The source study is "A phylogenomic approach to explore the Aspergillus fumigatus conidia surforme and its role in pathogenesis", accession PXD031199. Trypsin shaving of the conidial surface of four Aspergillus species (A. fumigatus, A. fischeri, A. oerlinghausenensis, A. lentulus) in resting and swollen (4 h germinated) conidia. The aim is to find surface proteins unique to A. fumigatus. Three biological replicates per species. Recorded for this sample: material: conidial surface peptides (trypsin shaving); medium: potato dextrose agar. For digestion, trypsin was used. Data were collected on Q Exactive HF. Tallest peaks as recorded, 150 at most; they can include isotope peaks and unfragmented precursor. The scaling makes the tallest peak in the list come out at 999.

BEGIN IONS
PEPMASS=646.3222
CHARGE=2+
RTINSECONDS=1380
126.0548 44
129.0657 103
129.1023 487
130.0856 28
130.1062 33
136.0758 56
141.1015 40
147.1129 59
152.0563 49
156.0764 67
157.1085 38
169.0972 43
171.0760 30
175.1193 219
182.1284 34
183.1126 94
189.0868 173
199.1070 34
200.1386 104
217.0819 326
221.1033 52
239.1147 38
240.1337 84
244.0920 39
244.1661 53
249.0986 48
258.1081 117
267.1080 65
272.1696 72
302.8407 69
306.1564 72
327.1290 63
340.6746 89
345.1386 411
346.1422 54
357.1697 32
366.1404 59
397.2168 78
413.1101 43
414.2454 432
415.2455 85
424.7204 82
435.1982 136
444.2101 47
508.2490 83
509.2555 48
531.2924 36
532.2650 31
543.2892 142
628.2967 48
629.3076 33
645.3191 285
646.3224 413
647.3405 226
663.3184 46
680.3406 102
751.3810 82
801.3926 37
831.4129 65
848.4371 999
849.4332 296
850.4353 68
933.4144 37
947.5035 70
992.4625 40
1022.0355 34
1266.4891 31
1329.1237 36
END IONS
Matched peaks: {"141.10": "internal-PA-CO", "157.11": "y1-H2O", "169.10": "internal-PA", "175.12": "y1", "189.09": "a2", "217.08": "b2", "239.11": "internal-HE-CO", "240.13": "internal-PAA", "249.10": "internal-HE-H2O", "258.11": "internal-EQ", "267.11": "internal-HE", "306.16": "internal-PAH", "327.13": "b3-H2O", "340.67": "y6++", "345.14": "b3", "346.14": "b3 isotope", "397.22": "y4-NH3", "414.25": "y4", "415.25": "y4 isotope", "424.72": "y8++", "435.20": "internal-PAHE", "444.21": "b4", "543.29": "y5", "646.32": "precursor++", "663.32": "y6-NH3", "680.34": "y6", "751.38": "y7", "831.41": "y8-NH3", "848.44": "y8", "849.43": "y8 isotope", "850.44": "y8 2nd isotope", "947.50": "y9"}
Interpretation: SEQVPAHEPAAR, 0.99
Calculated mass: 1290.6317 Da | Precursor error: -1.4 ppm | Bonds covered: 8 of 11 | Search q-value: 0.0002 | Stretches of unproven order: S1-E2, P9-A11